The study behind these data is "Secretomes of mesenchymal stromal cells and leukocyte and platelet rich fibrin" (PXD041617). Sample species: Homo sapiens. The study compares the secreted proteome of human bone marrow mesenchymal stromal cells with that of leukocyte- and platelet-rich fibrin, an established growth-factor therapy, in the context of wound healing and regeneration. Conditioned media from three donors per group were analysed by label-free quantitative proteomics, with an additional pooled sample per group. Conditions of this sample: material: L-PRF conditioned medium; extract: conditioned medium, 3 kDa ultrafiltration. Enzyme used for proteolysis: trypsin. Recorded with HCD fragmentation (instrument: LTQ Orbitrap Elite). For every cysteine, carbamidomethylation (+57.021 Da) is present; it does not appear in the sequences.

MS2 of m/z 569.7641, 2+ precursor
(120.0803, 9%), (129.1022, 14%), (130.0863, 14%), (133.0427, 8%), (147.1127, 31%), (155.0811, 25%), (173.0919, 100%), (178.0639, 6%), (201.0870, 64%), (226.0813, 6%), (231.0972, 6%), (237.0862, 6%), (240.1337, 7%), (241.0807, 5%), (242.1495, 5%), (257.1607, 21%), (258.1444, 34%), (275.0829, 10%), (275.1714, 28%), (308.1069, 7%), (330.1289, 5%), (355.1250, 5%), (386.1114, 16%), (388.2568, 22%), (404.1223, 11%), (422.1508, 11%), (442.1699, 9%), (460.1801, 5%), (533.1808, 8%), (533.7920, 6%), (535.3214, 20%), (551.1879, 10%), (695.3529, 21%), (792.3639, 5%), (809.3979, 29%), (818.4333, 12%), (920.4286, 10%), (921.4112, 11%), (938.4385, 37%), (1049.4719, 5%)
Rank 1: AEENCFIQK
Match confidence: 99%
Alternative assignments: -
Mods: only the fixed ones
Elemental formula: C48H75N13O17S
Calculated monoisotopic mass: 1137.5125 Da
Precursor error: +1.0 ppm
Bonds covered: 7 of 8
Protein: Complement C3 (C3, P01024)
Taxon: Homo sapiens
Specificity: one end was not made by the enzyme
Order not shown by the fragments: A1-E2
Ions assigned: immonium F (120.0803) | y1-H2O (129.1022) | y1-NH3 (130.0863) | immonium C(cam) (133.0427) | y1 (147.1127) | a2 (173.0919) | b2 (201.0870) | internal IQ (242.1495) | y2-H2O (257.1607) | y2-NH3 (258.1444) | internal NC (275.0829) | y2 (275.1714) | internal CF (308.1069) | b3 (330.1289) | internal ENC-H2O (386.1114) | y3 (388.2568) | internal ENC (404.1223) | internal NCF (422.1508) | y4 (535.3214) | internal ENCF (551.1879) | y5 (695.3529) | y6-NH3 (792.3639) | y6 (809.3979) | y7-H2O (920.4286) | y7-NH3 (921.4112) | y7 (938.4385) | y8-H2O (1049.4719)